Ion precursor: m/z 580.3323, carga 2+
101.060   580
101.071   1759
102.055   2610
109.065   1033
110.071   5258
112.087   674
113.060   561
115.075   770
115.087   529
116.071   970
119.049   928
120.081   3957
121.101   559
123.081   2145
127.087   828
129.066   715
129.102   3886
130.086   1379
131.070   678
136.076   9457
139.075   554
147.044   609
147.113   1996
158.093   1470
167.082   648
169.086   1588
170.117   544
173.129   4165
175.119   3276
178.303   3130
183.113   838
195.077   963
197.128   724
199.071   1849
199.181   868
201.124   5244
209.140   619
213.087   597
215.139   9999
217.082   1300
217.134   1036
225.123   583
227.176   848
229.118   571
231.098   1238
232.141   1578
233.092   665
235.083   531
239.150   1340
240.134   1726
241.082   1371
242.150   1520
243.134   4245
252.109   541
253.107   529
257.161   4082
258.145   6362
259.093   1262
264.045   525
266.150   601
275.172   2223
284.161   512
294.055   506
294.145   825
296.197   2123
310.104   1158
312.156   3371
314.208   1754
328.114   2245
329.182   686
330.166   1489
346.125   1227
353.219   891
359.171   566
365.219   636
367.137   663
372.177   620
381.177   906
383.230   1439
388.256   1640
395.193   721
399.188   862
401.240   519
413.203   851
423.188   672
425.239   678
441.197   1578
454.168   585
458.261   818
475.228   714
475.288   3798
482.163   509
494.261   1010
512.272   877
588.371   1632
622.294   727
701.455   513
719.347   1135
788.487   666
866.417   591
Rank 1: IEESLLSLQK - secure, 99%
PTMs: none | Precursor error: +0.4 ppm | Backbone bonds with an ion: 8 of 9 | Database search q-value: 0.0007
Peaks accounted for: a2+ (215.139), y2-NH3+ (258.145), b2+ (243.134), y2-H2O+ (257.161), y1-H2O+ (129.102), y4+ (475.288), int(ESL-H2O) (312.156), E immonium (102.055), int(EES-H2O) (328.114), y2+ (275.172), int(SLL-H2O) (296.197), y1+ (147.113), Q immonium (101.071), int(SLL) (314.208), y3+ (388.256), y5+ (588.371), b4-H2O+ (441.197), int(ESL) (330.166), y1-NH3+ (130.086), int(EES) (346.125), y4-NH3+ (458.261), int(SLQ) (329.182), y7+ (788.487), b3+ (372.177), b2-H2O+ (225.123), int(SLLS) (401.240), y6+ (701.455)

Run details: The sample analysed here came from Scylla paramamosain. Label-free proteomics of mud crab gills to study responses to low (5 ppt) and high (33 ppt) salinity compared with 25 ppt control, after 6 hours and 10 days of exposure. Three individuals per group were sampled. Enzyme used for proteolysis: trypsin. Data were collected with HCD fragmentation on Orbitrap Fusion Lumos.